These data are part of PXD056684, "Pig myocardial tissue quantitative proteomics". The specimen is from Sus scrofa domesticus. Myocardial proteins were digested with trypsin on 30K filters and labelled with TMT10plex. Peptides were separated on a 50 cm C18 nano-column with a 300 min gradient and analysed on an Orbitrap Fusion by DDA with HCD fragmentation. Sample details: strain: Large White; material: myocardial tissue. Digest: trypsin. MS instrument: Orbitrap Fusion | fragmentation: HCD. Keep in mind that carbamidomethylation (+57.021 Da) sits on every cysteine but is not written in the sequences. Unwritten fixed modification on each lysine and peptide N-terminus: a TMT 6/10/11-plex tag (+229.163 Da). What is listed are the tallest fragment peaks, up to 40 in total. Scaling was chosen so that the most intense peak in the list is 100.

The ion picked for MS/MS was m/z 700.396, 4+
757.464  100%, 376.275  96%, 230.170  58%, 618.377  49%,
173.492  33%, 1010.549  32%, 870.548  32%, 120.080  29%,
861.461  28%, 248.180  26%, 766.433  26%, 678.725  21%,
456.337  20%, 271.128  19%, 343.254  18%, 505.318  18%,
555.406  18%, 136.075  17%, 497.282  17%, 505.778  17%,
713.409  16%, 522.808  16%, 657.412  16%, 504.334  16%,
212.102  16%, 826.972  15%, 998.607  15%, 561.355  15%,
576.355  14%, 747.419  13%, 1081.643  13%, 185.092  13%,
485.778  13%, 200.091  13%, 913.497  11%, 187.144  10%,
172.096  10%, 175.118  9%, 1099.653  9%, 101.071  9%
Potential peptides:
- LLVSDIQTIQPSLNSVNEGGQK | firm
Mods: only the fixed ones; Elemental formula: C116[13C]8H210N30[15N]2O40; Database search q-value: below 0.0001; Neutral mass: 2797.555 Da
Identified fragments:
ion	m/z
b5	757.46
y1	376.28
tag ion	230.17
y4	618.38
b6	870.55
y6	861.46
b2	456.34
b1	343.25
b3	555.41
y2	504.33
b7	998.61
y3	561.36
y5	747.42
b8-H2O	1081.64
internal-PS	185.09
b8	1099.65
Imm-Q	101.07